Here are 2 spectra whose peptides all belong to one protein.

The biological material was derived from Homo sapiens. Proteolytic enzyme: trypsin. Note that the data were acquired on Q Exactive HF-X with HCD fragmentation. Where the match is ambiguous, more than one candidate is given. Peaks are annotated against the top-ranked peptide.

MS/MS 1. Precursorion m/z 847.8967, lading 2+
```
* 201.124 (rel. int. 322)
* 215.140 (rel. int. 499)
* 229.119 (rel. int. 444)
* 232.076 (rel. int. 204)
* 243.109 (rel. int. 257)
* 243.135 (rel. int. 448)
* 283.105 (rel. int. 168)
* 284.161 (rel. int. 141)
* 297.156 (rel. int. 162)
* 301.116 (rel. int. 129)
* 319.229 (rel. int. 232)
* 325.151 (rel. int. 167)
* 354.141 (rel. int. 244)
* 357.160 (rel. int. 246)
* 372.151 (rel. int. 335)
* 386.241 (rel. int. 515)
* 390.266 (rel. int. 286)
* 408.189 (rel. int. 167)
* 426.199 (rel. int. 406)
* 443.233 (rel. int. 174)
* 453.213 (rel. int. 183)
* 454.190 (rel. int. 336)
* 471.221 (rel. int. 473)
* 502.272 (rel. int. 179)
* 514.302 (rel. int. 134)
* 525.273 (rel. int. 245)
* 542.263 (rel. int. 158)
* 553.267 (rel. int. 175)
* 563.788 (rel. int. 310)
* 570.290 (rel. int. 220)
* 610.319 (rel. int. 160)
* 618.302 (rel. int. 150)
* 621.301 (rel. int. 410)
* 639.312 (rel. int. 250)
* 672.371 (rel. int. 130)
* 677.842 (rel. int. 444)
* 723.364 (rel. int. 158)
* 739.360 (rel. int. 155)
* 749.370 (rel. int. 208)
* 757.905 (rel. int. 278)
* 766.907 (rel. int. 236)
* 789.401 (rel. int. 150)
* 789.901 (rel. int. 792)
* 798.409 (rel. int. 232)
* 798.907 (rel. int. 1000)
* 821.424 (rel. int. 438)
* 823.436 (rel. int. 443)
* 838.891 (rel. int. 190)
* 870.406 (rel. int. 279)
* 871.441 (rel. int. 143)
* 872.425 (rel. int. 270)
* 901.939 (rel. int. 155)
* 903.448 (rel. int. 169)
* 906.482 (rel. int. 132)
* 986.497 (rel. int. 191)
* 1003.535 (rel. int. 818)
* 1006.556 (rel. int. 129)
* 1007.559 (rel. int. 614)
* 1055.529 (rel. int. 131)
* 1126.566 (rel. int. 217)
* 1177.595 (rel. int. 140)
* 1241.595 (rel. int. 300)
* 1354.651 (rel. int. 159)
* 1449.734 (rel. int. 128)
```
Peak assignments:
m/z 319.229: y3 +PAK(+4)
m/z 610.319: y6 +GM(ox)S
m/z 739.360: y7 +E
m/z 243.135: b2 +EI
m/z 1055.529: y10-H3PO4
m/z 1126.566: y11-H3PO4
m/z 563.788: y11-H3PO4^2+
m/z 1241.595: y12-H3PO4
m/z 621.301: y12-H3PO4^2+
m/z 677.842: y13-H3PO4^2+
m/z 215.140: a2
m/z 798.907: precursor-H3PO4^2+
m/z 838.891: precursor-H2O^2+
Rank 1: EIIDAS(ph)DK(+4)EGM(ox)SPAK(+4)
P(correct): 99%

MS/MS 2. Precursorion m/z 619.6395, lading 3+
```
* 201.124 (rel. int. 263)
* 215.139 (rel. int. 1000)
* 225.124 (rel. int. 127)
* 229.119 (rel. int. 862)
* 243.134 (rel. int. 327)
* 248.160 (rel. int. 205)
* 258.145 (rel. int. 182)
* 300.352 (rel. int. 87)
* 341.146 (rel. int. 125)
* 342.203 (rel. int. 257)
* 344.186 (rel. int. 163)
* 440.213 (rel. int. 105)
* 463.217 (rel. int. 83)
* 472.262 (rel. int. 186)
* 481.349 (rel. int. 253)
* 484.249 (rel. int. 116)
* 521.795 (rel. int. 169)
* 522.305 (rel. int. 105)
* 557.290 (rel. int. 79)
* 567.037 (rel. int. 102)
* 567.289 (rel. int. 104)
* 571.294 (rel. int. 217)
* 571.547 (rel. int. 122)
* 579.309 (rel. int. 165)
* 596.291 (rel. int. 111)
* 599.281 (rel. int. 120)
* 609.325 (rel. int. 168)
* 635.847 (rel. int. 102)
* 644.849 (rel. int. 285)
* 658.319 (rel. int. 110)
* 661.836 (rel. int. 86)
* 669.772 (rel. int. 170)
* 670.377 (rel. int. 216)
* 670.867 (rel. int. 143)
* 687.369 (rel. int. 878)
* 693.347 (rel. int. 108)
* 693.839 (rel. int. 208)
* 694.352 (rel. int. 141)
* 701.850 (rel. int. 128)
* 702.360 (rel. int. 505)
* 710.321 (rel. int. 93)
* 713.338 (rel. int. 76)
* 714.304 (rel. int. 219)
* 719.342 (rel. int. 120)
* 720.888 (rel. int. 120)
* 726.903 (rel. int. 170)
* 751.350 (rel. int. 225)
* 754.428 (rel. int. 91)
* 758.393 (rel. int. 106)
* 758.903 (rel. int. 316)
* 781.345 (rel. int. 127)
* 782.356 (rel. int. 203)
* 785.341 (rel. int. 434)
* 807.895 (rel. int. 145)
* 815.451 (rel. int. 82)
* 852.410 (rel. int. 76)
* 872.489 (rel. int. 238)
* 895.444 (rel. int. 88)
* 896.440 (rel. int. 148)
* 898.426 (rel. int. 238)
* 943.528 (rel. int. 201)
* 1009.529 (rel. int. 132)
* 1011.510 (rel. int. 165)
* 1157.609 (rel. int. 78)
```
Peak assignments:
m/z 481.349: y4
m/z 852.410: y7 +GM(ox)S(ph)
m/z 557.290: y9^2+ +K(+4)E
m/z 658.319: y11^2+ +SD
m/z 693.839: y12^2+ +A
m/z 751.350: y13^2+ +D
m/z 807.895: y14^2+ +I
m/z 243.134: b2 +EI
m/z 754.428: y7-H3PO4
m/z 609.325: y11-H3PO4^2+
m/z 644.849: y12-H3PO4^2+
m/z 661.836: y12-CH4SO^2+
m/z 702.360: y13-H3PO4^2+
m/z 758.903: y14-H3PO4^2+
m/z 815.451: y15-H3PO4^2+
m/z 225.124: b2-H2O
m/z 215.139: a2
m/z 342.203: int(IID)
Rank 1: EIIDASDK(+4)EGM(ox)S(ph)PAK(+4)R(+6)
P(correct): 99%

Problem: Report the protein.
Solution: Serine/threonine-protein kinase PRP4 homolog (PRP4K, Q13523).

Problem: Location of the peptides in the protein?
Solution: EIIDASDKEGMSPAK (82-96), EIIDASDKEGMSPAKR (82-97).

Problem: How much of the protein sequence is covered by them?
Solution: The covered part amounts to 16 of 1007 residues (2%).